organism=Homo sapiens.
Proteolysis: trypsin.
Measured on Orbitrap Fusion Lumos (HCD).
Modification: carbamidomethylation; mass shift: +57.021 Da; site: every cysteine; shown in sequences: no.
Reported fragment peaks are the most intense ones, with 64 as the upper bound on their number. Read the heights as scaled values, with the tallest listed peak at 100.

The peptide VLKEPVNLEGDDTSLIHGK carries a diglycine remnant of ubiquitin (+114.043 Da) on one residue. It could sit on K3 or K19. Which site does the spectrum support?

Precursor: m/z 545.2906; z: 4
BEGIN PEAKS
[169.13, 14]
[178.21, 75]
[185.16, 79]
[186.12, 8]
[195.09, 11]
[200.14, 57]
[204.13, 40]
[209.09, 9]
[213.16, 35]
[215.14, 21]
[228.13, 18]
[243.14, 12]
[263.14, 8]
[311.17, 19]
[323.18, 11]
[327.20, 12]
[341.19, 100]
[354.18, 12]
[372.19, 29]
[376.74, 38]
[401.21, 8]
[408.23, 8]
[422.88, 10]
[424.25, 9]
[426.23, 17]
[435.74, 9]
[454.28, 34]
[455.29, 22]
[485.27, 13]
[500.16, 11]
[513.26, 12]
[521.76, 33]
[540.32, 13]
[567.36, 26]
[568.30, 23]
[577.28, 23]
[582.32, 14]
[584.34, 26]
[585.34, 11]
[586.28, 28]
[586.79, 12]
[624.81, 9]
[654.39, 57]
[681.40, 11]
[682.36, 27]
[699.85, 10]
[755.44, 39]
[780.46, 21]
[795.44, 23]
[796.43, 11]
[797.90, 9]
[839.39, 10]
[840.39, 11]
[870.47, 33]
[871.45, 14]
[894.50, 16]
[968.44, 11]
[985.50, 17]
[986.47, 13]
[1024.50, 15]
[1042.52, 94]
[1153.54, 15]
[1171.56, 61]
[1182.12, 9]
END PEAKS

What is seen for y3 at 341.19, y10 at 1042.52 and y11 at 1171.56 fits K3 and does not fit K19. Assigned site K3: VLK[GG]EPVNLEGDDTSLIHGK.

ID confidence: firm
Peak assignments: 185.16 a2, 186.12 y2-H2O, 195.09 int(HG), 200.14 int(NL-CO), 204.13 y2, 213.16 b2, 215.14 int(LE-CO), 228.13 int(NL), 243.14 int(LE), 311.17 int(PVN), 323.18 y3-H2O, 327.20 int(VNL), 341.19 y3, 354.18 int(K[GG]E-H2O), 372.19 int(K[GG]E), 435.74 y8^2+, 454.28 y4, 485.27 int(LK[GG]E), 521.76 y10^2+, 567.36 y5, 577.28 y11-H2O^2+, 582.32 int(LK[GG]EP), 584.34 b4, 586.28 y11^2+, 654.39 y6, 681.40 b5, 699.85 y13^2+, 755.44 y7, 780.46 b6, 797.90 y15^2+, 870.47 y8, 894.50 b7, 985.50 y9, 1024.50 y10-H2O, 1042.52 y10, 1153.54 y11-H2O, 1171.56 y11